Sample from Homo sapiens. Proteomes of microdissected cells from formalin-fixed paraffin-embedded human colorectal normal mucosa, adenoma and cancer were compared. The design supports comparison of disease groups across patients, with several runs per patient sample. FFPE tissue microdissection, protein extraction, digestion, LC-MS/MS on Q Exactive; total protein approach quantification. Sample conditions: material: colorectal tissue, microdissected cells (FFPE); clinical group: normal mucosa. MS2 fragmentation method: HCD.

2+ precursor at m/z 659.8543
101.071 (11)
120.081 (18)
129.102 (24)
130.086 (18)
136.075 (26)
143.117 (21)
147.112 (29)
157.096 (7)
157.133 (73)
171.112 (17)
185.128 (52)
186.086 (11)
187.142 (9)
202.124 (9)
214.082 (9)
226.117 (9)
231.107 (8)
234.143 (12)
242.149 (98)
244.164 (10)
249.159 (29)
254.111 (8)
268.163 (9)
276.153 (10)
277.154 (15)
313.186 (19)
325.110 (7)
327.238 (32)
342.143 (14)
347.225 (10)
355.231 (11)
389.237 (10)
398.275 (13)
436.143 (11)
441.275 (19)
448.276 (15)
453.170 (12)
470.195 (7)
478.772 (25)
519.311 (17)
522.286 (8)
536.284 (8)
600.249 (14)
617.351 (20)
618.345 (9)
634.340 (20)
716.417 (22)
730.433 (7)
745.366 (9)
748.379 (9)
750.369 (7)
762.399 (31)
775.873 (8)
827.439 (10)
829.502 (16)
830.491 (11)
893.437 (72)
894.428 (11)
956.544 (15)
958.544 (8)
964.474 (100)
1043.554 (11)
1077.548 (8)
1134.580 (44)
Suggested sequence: ALGLAMQDATLSK (confidence 99%)
Formula: C56H99N15O19S; Mass error: -1.7 ppm; Intensity explained: 58%; Cleavages seen: 11 of 12; Source protein: Superkiller complex protein 3 (SKIC3, Q6PGP7); Position in protein: 1130-1142; Protein's organism: Homo sapiens; Precursor neutral mass: 1317.694 Da
Assignments: y9 964.47, b3 242.15, a2 157.13, y8 893.44, b2 185.13, y11 1134.58, a4 327.24, y7 762.40, y1 147.11, y1-H2O 129.10, int LG-CO 143.12, y6 634.34, y1-NH3 130.09, y5 519.31, int LG 171.11, y4 448.28, y2 234.14, imm. Q 101.07, b4 355.23, y3 347.23, y7-NH3 745.37, y10 1077.55